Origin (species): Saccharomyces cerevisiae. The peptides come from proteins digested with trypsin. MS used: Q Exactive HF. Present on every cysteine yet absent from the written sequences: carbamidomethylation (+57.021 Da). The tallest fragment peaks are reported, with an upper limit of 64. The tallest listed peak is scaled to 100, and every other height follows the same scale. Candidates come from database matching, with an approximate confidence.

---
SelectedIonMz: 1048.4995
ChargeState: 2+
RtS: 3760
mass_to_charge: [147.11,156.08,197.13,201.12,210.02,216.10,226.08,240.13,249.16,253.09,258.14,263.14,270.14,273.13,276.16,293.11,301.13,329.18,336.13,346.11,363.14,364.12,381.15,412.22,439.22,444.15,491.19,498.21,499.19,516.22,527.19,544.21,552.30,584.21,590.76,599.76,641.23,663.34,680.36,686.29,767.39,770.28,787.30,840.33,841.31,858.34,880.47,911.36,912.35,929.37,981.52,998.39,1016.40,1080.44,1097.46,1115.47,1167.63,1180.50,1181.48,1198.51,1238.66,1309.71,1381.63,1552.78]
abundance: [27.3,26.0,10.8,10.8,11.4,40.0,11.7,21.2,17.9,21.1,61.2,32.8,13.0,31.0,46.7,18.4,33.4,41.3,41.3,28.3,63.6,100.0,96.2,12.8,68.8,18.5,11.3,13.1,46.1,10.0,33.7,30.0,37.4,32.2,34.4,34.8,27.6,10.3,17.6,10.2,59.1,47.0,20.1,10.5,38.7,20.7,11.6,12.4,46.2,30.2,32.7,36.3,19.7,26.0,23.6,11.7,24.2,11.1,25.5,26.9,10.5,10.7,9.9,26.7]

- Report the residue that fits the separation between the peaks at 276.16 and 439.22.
  The spacing of 163.06 matches tyrosine (Y), whose residue mass is 163.06.

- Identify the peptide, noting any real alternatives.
  QDHYGGEAASVTLSQLYEK - secure, 99%

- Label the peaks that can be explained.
  b3-NH3 = 364.12, b3 = 381.15, y3 = 439.22, b3-H2O = 363.14, y2-H2O = 258.14, y6 = 767.39, b7-NH3 = 770.28, y2 = 276.16, b9-NH3 = 912.35, internal LSQ = 329.18, a2 = 216.10, b8-NH3 = 841.31, y4 = 552.30, b10-H2O = 998.39, b12-H2O²⁺ = 599.76, b4-NH3 = 527.19, internal HY = 301.13, y8 = 981.52, b5-NH3 = 584.21, internal HY-CO = 273.13, b9 = 929.37, b4 = 544.21, b6-NH3 = 641.23, y1 = 147.11, b12-H2O = 1198.51, y15 = 1552.78, y10 = 1167.63, b11-H2O = 1097.46, internal DH = 253.09, b8 = 858.34, b7 = 787.30, b10 = 1016.40, internal YE = 293.11, y5 = 680.36, b9-H2O = 911.36, b2-H2O = 226.08, b11 = 1115.47, y7 = 880.47, internal VT = 201.12, y12 = 1309.71, b8-H2O = 840.33, y11 = 1238.66, y5-NH3 = 663.34, a4 = 516.22

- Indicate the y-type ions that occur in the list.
  y1, y2, y3, y4, y5, y6, y7, y8, y10, y11, y12 and y15.

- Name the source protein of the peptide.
  Rab GDP-dissociation inhibitor (GDI1, P39958), residues 41 to 59.

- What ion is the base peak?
  The identity of the m/z 364.12 peak is b3-NH3: the first 3 residues (QDH), charge 1+ after loss of ammonia.